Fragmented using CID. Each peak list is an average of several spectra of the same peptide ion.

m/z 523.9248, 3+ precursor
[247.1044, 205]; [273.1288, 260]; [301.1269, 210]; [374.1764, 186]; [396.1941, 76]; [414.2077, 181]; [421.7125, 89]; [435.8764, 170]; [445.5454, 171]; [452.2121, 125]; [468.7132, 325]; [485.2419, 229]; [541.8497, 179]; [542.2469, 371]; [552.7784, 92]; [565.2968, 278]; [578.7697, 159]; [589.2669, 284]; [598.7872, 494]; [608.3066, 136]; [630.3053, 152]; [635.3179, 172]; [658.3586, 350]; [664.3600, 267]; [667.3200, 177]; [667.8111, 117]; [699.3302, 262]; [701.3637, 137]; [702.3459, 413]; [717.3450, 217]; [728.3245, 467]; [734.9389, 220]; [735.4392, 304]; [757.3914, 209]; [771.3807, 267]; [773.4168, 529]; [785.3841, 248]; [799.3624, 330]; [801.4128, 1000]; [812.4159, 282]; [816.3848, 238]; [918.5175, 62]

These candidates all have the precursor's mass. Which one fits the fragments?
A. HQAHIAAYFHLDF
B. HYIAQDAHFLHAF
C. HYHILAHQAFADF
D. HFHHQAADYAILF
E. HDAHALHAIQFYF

Choose B, HYIAQDAHFLHAF.

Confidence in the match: high, 99%
Interpreted peaks:
- 273.1288: a2
- 301.1269: b2
- 374.1764: y3
- 396.1941: b3-H2O
- 414.2077: b3
- 421.7125: y7^2
- 468.7132: b8^2
- 485.2419: b4
- 542.2469: b9^2
- 578.7697: y10^2
- 598.7872: b10^2
- 635.3179: y11^2
- 667.3200: b11^2
- 667.8111: b11^2 isotope
- 728.3245: b6
- 771.3807: y6
- 799.3624: b7